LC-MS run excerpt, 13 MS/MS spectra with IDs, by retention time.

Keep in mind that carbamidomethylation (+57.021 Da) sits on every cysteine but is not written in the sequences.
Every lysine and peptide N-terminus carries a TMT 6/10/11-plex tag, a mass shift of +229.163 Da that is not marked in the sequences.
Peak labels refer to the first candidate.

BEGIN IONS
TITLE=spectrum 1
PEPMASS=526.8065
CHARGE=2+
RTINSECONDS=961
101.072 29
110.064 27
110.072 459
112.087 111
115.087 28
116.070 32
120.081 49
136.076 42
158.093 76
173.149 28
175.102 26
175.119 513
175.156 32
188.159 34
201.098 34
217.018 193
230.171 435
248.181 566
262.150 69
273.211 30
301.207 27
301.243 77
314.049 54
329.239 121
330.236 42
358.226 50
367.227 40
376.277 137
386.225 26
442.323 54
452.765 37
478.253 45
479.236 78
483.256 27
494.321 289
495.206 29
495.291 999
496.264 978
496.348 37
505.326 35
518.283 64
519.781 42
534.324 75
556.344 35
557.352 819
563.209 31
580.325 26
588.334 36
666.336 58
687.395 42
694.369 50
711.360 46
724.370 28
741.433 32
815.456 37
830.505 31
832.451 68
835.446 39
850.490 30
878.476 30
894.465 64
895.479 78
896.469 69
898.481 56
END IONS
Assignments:
175.12 → y1 +R
496.26 → y4 +PSH
724.37 → y6 +LD
329.24 → b1 +V
442.32 → b2 +L
557.35 → b3 +D
741.43 → b5 +PS
158.09 → y1-NH3
478.25 → y4-H2O
479.24 → y4-NH3
301.24 → a1
110.07 → imm H
112.09 → imm R-NH3
230.17 → whole tag
Best hit: VLDPSHR
Certainty: 90%
Alternative assignments: none found
PTMs: only the fixed ones | Elemental formula: C43[13C]4H78N13[15N]O13 | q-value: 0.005 | Residues whose order the peaks leave open: P4-S5

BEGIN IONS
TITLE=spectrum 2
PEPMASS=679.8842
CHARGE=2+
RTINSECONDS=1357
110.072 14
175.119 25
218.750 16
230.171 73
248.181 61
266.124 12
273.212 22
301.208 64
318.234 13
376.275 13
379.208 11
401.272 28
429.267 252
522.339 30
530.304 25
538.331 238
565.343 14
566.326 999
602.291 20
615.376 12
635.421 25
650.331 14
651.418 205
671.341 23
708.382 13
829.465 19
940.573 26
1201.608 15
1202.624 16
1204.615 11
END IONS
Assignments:
175.12 → y1 +R
530.30 → y4 +QIN
615.38 → b4
829.47 → b6 +VD
230.17 → whole tag
Best hit: SQAVVDQINR
Certainty: 90%
Alternative assignments: none found
PTMs: only the fixed ones | Elemental formula: C54[13C]4H100N17[15N]O19 | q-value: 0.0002 | Residues whose order the peaks leave open: S1-V4, V5-D6, Q7-N9

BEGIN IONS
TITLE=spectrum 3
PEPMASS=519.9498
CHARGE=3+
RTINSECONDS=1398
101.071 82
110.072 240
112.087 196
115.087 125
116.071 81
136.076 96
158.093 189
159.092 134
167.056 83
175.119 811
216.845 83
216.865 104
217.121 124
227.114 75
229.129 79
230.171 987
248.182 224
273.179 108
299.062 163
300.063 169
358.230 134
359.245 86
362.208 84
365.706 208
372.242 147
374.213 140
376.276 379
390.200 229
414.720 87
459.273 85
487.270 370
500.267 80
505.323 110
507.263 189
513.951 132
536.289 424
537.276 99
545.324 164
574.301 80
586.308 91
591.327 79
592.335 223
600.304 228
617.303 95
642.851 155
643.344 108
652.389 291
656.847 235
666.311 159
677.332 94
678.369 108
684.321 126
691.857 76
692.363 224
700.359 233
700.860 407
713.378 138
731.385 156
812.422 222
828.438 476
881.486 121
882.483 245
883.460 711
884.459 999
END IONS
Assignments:
175.12 → y1 +R
359.25 → y3 +LA
545.32 → y4 +W
731.39 → y6 +GE
828.44 → y7 +P
414.72 → y7²⁺
536.29 → y9²⁺ +SR
358.23 → b1 +Q
487.27 → b2 +E
574.30 → b3 +S
365.71 → b4²⁺ +R
507.26 → b7²⁺ +PGE
600.30 → b8²⁺ +W
656.85 → b9²⁺ +L
692.36 → b10²⁺ +A
158.09 → y1-NH3
229.13 → y2-NH3
713.38 → b4-NH3
459.27 → a2
513.95 → prec-H2O³⁺
101.07 → imm Q
112.09 → imm R-NH3
159.09 → imm W
230.17 → whole tag
Best hit: QESRPGEWLAR
Certainty: 99%
Alternative assignments: none found
PTMs: only the fixed ones | Elemental formula: C65[13C]4H109N20[15N]O20 | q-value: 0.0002 | Residues whose order the peaks leave open: G6-E7

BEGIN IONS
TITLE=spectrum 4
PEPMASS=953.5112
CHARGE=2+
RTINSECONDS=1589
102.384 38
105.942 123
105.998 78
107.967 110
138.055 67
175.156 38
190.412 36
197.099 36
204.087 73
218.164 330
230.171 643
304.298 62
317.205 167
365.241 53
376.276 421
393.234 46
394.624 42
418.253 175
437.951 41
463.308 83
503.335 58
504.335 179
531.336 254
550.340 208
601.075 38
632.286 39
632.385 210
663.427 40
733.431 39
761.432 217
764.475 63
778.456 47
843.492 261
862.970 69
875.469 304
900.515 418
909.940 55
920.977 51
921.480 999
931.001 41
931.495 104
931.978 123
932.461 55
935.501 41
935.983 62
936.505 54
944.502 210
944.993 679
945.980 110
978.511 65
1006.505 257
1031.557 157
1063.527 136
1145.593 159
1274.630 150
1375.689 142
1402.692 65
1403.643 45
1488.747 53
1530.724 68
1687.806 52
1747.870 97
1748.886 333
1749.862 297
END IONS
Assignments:
376.28 → y1 +K
504.34 → y2 +Q
843.49 → y5 +PNQ
900.52 → y6 +G
1031.56 → y7 +M
1145.59 → y8 +N
1375.69 → y10 +TE
317.21 → b1 +S
418.25 → b2 +T
531.34 → b3 +L
632.39 → b4 +T
761.43 → b5 +E
875.47 → b6 +N
1006.51 → b7 +M
1063.53 → b8 +G
1274.63 → b10 +PN
1402.69 → b11 +Q
1530.72 → b12 +Q
503.34 → a3
733.43 → a5
978.51 → a7
944.50 → prec-H2O²⁺
944.99 → prec-NH3²⁺
230.17 → whole tag
Best hit: STLTENMGPNQQK
Certainty: 99%
Alternative assignments: none found
PTMs: only the fixed ones | Elemental formula: C74[13C]8H138N20[15N]2O27S | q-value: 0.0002 | Residues whose order the peaks leave open: P9-N10

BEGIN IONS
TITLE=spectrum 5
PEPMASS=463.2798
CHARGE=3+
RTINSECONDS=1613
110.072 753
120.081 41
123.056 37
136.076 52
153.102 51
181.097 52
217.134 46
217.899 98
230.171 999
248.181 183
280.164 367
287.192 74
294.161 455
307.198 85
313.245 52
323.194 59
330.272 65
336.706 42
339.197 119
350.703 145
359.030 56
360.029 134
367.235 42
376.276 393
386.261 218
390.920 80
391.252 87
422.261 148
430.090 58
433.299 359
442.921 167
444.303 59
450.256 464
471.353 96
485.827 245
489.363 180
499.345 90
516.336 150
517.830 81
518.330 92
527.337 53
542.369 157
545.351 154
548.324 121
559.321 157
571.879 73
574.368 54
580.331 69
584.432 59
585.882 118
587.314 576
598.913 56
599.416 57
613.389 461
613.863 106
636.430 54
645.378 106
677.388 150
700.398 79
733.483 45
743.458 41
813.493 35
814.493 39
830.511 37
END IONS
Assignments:
376.28 → y1 +K
433.30 → y2 +G
548.32 → y3 +D
645.38 → y4 +P
323.19 → y4²⁺
444.30 → b2 +TL
545.35 → b3 +T
743.46 → b5 +PT
527.34 → b3-H2O
230.17 → whole tag
Best hit: TLTPTPDGK
Certainty: 90%
Alternative assignments: none found
PTMs: only the fixed ones | Elemental formula: C56[13C]8H108N12[15N]2O19 | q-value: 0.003 | Residues whose order the peaks leave open: T1-L2, P4-T5
Probably co-isolated: GYHLLKPM(+15.99)GK (4+, m/z 462.54): b2 450.26, y3 580.33, b3 587.31, y4 677.39, b4 700.40

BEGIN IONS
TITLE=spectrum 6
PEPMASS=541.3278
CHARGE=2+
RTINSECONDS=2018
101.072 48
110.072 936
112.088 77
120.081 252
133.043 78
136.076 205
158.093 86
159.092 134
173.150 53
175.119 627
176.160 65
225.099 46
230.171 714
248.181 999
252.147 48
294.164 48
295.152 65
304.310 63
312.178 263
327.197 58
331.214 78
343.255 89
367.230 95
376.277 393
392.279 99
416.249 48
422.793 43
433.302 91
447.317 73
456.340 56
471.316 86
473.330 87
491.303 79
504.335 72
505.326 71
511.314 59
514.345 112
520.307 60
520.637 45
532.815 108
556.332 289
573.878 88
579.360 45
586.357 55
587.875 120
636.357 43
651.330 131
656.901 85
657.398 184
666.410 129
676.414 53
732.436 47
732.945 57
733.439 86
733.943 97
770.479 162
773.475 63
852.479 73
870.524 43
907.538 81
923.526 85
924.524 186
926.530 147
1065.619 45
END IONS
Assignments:
175.12 → y1 +R
312.18 → y2 +H
666.41 → y6
416.25 → b1 +W
586.36 → b3 +GL
657.40 → b4 +A
770.48 → b5 +L
907.54 → b6 +H
158.09 → y1-NH3
295.15 → y2-NH3
532.82 → prec-NH3²⁺
110.07 → imm H
112.09 → imm R-NH3
159.09 → imm W
230.17 → whole tag
Best hit: WGLALHR
Certainty: 95%
Alternative assignments: none found
PTMs: only the fixed ones | Elemental formula: C48[13C]4H81N14[15N]O10 | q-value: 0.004 | Residues whose order the peaks leave open: G2-L3

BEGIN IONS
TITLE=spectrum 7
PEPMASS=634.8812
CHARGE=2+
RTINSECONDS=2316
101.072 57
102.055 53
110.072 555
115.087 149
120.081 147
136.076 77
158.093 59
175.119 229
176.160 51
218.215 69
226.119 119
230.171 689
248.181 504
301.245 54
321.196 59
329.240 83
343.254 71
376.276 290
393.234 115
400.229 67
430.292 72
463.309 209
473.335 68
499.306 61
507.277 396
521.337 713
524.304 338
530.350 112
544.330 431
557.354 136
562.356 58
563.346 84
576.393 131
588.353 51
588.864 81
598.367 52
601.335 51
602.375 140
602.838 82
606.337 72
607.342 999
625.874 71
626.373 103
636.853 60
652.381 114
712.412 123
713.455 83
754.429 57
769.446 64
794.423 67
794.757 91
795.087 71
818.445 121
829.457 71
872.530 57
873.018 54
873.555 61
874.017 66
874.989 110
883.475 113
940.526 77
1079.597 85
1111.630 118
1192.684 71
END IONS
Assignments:
175.12 → y1 +R
712.41 → y6
940.53 → y8 +LD
329.24 → b1 +V
557.35 → b3 +LD
158.09 → y1-NH3
301.25 → a1
625.87 → prec-H2O²⁺
626.37 → prec-NH3²⁺
110.07 → imm H
230.17 → whole tag
Best hit: VLDIISHSR
Certainty: 90%
Alternative assignments: none found
PTMs: only the fixed ones | Elemental formula: C53[13C]4H98N15[15N]O16 | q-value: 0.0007 | Residues whose order the peaks leave open: L2-D3, I4-S8

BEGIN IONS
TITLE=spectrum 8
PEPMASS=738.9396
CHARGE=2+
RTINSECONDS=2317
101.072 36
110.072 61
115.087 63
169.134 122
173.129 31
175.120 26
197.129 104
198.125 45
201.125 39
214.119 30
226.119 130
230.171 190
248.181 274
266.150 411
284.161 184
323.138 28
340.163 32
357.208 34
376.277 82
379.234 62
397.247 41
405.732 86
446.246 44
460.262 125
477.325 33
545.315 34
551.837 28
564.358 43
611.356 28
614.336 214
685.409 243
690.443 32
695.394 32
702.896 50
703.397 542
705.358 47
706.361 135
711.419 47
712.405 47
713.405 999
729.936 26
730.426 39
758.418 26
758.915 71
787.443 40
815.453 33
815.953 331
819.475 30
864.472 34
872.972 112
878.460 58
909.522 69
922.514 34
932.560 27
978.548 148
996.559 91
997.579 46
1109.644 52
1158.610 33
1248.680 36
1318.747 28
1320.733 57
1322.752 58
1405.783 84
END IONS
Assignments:
376.28 → y1 +K
690.44 → y4 +SLN
819.48 → y5 +E
932.56 → y6 +L
446.25 → b2 +SE
545.32 → b3 +V
787.44 → b5 +LE
729.94 → prec-H2O²⁺
730.43 → prec-NH3²⁺
230.17 → whole tag
Best hit: SEVLESLNK
Certainty: 90%
Alternative assignments: none found
PTMs: only the fixed ones | Elemental formula: C59[13C]8H115N13[15N]2O21 | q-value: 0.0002 | Residues whose order the peaks leave open: S1-E2, S6-N8

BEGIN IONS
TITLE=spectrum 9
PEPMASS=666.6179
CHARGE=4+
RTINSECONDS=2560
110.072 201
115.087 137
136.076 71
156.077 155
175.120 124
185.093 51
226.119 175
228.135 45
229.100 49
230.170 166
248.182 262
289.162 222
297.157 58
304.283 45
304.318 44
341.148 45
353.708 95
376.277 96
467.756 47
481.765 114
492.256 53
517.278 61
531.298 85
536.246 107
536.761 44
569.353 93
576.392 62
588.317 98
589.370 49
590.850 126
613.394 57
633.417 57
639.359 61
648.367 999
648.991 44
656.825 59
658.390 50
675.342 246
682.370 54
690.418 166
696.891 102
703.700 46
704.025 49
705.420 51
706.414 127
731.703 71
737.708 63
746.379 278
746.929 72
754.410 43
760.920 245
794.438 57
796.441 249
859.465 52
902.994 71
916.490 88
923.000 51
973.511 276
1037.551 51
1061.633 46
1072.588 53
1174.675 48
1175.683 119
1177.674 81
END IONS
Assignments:
175.12 → y1 +R
289.16 → y2 +N
517.28 → y4 +LD
588.32 → y5 +A
675.34 → y6 +S
746.38 → y7 +A
859.47 → y8 +L
916.49 → y9 +G
973.51 → y10 +G
1072.59 → y11 +V
590.85 → b6²⁺
648.37 → b7²⁺ +D
696.89 → b8²⁺ +P
760.92 → b9²⁺ +Q
796.44 → b10²⁺ +A
902.99 → b13²⁺ +VGG
639.36 → b7-H2O²⁺
226.12 → internal PQ
228.14 → internal AVG
297.16 → internal PQA
341.15 → internal DPQ
136.08 → imm Y
230.17 → whole tag
Best hit: KTVTYEDPQAVGGLASALDNR
Certainty: 99%
Alternative assignments: none found
PTMs: only the fixed ones | Elemental formula: C110[13C]8H193N29[15N]2O38 | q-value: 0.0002 | Residues whose order the peaks leave open: K1-E6, L18-D19

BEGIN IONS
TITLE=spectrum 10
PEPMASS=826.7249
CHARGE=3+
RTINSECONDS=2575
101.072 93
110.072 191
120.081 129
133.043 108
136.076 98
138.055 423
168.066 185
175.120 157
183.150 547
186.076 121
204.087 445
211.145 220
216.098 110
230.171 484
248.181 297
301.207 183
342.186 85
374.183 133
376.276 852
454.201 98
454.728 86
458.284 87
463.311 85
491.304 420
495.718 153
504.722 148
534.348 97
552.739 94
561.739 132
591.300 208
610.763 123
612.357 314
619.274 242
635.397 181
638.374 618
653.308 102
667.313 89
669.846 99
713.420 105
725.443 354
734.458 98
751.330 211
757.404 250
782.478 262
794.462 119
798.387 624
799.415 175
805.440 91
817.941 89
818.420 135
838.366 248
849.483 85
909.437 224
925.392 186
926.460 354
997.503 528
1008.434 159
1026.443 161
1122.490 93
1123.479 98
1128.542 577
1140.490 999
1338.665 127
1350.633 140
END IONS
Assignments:
376.28 → y1 +K
491.30 → y2 +D
638.37 → y3 +F
926.46 → y5 +QC
997.50 → y6 +A
1128.54 → y7 +M
1338.67 → y9 +PI
669.85 → y9²⁺
591.30 → b3 +ETM
751.33 → b4 +C
838.37 → b5 +S
925.39 → b6 +S
1026.44 → b7 +T
1140.49 → b8 +N
1350.63 → b10 +PI
909.44 → y5-NH3
454.73 → y5-H2O²⁺
1008.43 → b7-H2O
1122.49 → b8-H2O
1123.48 → b8-NH3
183.15 → internal PI-CO
211.15 → internal PI
216.10 → internal TN
342.19 → internal PIM
101.07 → imm Q
120.08 → imm F
133.04 → imm C(cam)
230.17 → whole tag
Best hit: ETMCSSTNPIMAQCFDK
Certainty: 99%
Alternative assignments: none found
PTMs: only the fixed ones | Elemental formula: C97[13C]8H170N24[15N]2O34S4 | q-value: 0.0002 | Residues whose order the peaks leave open: E1-M3, P9-I10, Q13-C14

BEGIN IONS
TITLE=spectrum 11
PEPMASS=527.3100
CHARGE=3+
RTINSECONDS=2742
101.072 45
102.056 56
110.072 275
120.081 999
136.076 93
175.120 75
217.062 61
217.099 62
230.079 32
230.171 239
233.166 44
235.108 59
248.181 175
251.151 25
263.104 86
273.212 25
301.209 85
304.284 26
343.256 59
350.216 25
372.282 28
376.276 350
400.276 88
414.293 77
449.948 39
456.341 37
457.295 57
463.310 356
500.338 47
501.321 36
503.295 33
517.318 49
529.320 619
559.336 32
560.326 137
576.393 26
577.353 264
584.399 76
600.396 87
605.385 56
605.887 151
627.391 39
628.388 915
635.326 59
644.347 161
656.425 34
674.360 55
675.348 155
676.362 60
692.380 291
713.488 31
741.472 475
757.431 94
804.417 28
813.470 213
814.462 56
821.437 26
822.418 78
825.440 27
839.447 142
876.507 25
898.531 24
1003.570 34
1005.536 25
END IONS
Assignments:
376.28 → y1 +K
463.31 → y2 +S
577.35 → y3 +N
692.38 → y4 +D
839.45 → y5 +F
301.21 → b1 +A
400.28 → b2 +V
529.32 → b3 +E
628.39 → b4 +V
741.47 → b5 +L
1003.57 → b7 +FD
559.34 → y3-H2O
560.33 → y3-NH3
675.35 → y4-NH3
821.44 → y5-H2O
822.42 → y5-NH3
273.21 → a1
372.28 → a2
501.32 → a3
600.40 → a4
230.08 → internal DN
235.11 → internal FD-CO
263.10 → internal FD
102.06 → imm E
120.08 → imm F
230.17 → whole tag
Best hit: AVEVLFDNSK
Certainty: 99%
Alternative assignments: none found
PTMs: only the fixed ones | Elemental formula: C66[13C]8H120N14[15N]2O21 | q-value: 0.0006 | Residues whose order the peaks leave open: none

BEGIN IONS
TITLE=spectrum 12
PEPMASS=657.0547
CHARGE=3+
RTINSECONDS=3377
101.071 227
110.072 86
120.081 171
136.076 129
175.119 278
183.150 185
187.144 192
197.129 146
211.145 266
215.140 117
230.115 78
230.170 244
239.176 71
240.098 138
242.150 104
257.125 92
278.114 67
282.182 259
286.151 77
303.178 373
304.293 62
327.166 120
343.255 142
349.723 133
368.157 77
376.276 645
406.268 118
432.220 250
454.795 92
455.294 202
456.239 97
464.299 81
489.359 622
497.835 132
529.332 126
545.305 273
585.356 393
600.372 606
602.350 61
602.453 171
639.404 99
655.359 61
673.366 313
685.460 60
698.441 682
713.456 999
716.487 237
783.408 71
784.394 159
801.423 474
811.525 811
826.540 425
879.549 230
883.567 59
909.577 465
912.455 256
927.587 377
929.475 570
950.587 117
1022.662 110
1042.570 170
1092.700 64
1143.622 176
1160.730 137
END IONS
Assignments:
175.12 → y1 +R
303.18 → y2 +Q
432.22 → y3 +E
545.31 → y4 +L
673.37 → y5 +Q
801.42 → y6 +Q
929.48 → y7 +Q
1042.57 → y8 +I
1143.62 → y9 +T
343.26 → b1 +L
529.33 → b2 +W
600.37 → b3 +A
713.46 → b4 +L
826.54 → b5 +L
927.59 → b6 +T
286.15 → y2-NH3
655.36 → y5-H2O
783.41 → y6-H2O
784.39 → y6-NH3
912.46 → y7-NH3
456.24 → y7-H2O²⁺
909.58 → b6-H2O
1022.66 → b7-H2O
685.46 → a4
187.14 → internal LT-CO
197.13 → internal LT-H2O
215.14 → internal LT
242.15 → internal IQ
257.13 → internal QQ
101.07 → imm Q
230.17 → whole tag
Best hit: LWALLTIQQQLEQR
Certainty: 99%
Alternative assignments: none found
PTMs: only the fixed ones | Elemental formula: C87[13C]4H150N23[15N]O24 | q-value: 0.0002 | Residues whose order the peaks leave open: none
Probably co-isolated: VAGQLLPLAYNLLK (3+, m/z 657.75): y1 376.28, y2 489.36, b4 585.36, b5 698.44, y4 716.49, b6 811.53, y5 879.55, y6 950.59, b9 1092.70, y8 1160.73

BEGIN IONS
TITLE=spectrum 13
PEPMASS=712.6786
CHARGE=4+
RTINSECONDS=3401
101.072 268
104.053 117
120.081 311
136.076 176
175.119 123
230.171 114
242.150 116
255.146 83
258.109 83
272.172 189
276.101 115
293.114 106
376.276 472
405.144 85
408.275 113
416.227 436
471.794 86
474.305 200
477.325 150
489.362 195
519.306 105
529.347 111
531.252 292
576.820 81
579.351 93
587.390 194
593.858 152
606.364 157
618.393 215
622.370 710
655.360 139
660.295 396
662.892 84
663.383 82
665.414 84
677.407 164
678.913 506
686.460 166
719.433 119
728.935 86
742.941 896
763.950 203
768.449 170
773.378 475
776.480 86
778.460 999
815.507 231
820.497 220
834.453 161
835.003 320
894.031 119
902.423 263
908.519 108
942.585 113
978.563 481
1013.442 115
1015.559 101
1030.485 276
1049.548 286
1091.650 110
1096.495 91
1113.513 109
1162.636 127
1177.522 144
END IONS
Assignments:
376.28 → y1 +K
477.33 → y2 +T
606.36 → y3 +E
677.41 → y4 +A
776.48 → y5 +V
579.35 → b6²⁺
763.95 → b9²⁺ +LQQ
820.50 → b10²⁺ +L
894.03 → b11²⁺ +F
101.07 → imm Q
120.08 → imm F
230.17 → whole tag
Best hit: NLDKDILQQLFITAVAETK
Certainty: 90%
Alternative assignments: none found
PTMs: only the fixed ones | Elemental formula: C121[13C]12H222N27[15N]3O37 | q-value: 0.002 | Residues whose order the peaks leave open: N1-I6, L7-Q9, I12-A14
Probably co-isolated: LKDLEEGIQALM(+15.99)QELEDGSPR (4+, m/z 712.13): y1 175.12, y2 272.17, y4 416.23, y5 531.25, y6 660.30, y7 773.38, y8 902.42, y9 1030.49, y10 1177.52

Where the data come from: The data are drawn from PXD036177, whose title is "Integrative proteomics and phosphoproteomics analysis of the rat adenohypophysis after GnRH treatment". This sample is of Rattus norvegicus origin. Sample details: material: adenohypophysis; multiplexed conditions: negative control and GnRH (gonadorelin) treated. Protease for the digest: trypsin. The instrument in this experiment was Q Exactive HF; ions were fragmented by HCD.